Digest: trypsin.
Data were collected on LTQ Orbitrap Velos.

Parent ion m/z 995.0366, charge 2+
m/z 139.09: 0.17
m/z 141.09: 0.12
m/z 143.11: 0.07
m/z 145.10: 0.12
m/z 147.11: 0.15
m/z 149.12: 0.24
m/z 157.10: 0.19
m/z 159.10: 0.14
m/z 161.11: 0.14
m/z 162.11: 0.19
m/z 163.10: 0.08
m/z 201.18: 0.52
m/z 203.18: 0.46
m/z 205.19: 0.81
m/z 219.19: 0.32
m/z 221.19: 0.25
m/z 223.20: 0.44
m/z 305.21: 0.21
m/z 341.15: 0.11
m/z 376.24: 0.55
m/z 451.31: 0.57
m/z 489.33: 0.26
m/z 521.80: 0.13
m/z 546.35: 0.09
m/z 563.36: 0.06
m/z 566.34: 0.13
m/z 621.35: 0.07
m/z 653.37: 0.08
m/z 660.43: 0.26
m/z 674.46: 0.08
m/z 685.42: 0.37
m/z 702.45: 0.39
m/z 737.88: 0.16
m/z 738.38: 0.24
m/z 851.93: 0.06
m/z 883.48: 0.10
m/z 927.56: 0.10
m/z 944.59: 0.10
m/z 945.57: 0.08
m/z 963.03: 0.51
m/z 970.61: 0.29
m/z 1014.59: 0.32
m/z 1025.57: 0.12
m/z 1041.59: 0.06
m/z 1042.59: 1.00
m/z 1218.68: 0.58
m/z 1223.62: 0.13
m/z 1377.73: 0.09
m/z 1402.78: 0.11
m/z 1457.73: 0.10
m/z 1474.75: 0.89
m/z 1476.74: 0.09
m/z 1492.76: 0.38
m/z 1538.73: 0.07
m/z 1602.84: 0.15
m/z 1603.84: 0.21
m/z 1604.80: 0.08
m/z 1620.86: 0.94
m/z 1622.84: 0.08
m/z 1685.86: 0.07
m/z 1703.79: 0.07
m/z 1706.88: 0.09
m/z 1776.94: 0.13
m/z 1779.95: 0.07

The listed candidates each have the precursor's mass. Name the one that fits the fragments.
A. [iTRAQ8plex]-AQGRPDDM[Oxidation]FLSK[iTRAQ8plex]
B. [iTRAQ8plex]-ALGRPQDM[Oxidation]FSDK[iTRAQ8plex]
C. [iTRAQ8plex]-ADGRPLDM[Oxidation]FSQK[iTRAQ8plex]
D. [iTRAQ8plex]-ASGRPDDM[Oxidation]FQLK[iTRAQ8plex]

B
Tally of matched b and y ions: 3 for A, 11 for B, 3 for C and 3 for D.

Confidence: 99%
Ion assignments: y1 (451.31), y2 (566.34), y3 (653.37), b1 (376.24), b2 (489.33), b3 (546.35), b4 (702.45), b6 (927.56), b7 (1042.59), b7++ (521.80), b11 (1538.73), b4-NH3 (685.42), b7-NH3 (1025.57), b11-CH4SO (1474.75), a4 (674.46), a7 (1014.59), whole tag (305.21)